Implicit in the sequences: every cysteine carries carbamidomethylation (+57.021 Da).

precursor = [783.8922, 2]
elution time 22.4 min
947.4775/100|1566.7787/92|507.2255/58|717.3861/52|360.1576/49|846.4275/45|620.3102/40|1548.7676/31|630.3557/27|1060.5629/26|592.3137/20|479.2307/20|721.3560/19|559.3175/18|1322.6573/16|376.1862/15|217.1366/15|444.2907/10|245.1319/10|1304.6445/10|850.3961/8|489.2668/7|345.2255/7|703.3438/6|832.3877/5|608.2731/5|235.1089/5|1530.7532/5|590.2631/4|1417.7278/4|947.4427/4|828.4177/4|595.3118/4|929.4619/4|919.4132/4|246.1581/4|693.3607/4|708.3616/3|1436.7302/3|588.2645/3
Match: MIDFLTESADVVAR, almost certain
Modifications: none; Chemical formula: C68H111N17O23S; Precursor mass error: -3.9 ppm; Explained intensity: 92%; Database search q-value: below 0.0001; Protein match: Adenylosuccinate synthetase (purA, B2UPQ6); Location: 18-31; Organism: Akkermansia muciniphila
Annotation: a2 217.1366, b2 245.1319, y2 246.1581, y3 345.2255, b3 360.1576, int. IDF 376.1862, y4 444.2907, a4 479.2307, int. IDFL 489.2668, b4 507.2255, y5 559.3175, a5 592.3137, y11-18(2+) 595.3118, b5 620.3102, y6 630.3557, a6 693.3607, b6-18 703.3438, y7 717.3861, b6 721.3560, y8-18 828.4177, b7-18 832.3877, y8 846.4275, b7 850.3961, b8-18 919.4132, y9-18 929.4619, y9 947.4775, y10 1060.5629, y12-18 1304.6445, y12 1322.6573, y13-18 1417.7278, prec 1566.7787

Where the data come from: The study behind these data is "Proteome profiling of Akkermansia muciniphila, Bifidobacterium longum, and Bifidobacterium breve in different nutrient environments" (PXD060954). organism=Akkermansia muciniphila ATCC BAA-835. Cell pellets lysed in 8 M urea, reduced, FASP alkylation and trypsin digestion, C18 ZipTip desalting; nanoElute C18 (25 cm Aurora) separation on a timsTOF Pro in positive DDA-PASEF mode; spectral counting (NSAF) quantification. Peptides were produced with trypsin as the protease. Run on timsTOF Pro.